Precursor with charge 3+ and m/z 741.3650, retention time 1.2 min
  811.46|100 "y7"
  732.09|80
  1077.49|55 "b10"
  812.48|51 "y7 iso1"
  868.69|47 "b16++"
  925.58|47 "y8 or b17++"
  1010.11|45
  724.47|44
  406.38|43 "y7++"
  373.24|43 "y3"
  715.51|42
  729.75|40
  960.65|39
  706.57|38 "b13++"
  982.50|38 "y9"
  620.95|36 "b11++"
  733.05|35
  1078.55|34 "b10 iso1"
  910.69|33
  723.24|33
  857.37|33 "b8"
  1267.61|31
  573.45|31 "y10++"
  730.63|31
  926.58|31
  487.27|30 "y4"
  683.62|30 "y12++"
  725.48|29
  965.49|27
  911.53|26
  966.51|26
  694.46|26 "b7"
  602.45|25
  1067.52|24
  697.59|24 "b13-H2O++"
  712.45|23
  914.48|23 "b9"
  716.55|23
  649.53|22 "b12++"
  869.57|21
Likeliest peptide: APNLGQLYGYYGNPNLNPEK [90%]
Mass error: -3.2 ppm; Share of listed intensity explained: 51%; Cleavages seen: 9 of 19

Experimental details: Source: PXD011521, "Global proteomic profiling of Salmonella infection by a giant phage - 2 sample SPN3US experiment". enzyme=trypsin. Spectra from LTQ Orbitrap Velos. Fragment tolerance: 0.5 m/z.